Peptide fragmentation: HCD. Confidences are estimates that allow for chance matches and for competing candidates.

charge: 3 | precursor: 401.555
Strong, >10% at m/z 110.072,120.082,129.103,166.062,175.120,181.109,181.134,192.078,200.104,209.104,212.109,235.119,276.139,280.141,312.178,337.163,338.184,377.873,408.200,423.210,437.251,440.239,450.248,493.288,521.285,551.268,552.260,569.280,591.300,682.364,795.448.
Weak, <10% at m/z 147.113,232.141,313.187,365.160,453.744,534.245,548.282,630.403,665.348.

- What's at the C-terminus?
  Arginine (R)

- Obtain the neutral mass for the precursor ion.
  Take the m/z, subtract 1.00728, multiply what remains by 3, and you get 1201.643 Da.

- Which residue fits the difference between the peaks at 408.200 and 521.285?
  Gap: 113.085 | Match: leucine or isoleucine (L/I) | Residue mass: 113.084

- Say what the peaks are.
    110.07 imm(H)
  175.12 y1
  181.11 a2
  200.10 internal-AQ
  209.10 b2
  212.11 y3-NH3^2
  276.14 y4-H2O^2
  280.14 b3
  312.18 y2
  313.19 internal-AQL
  337.16 internal-HAQ
  377.87 y9^3
  408.20 b4
  423.21 y3-NH3
  440.24 y3
  450.25 internal-HAQL
  453.74 y7-NH3^2
  493.29 a5
  521.29 b5
  551.27 y4-H2O
  569.28 y4
  682.36 y5
  795.45 y6

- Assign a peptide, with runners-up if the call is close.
  AHAQLLEQHR 99%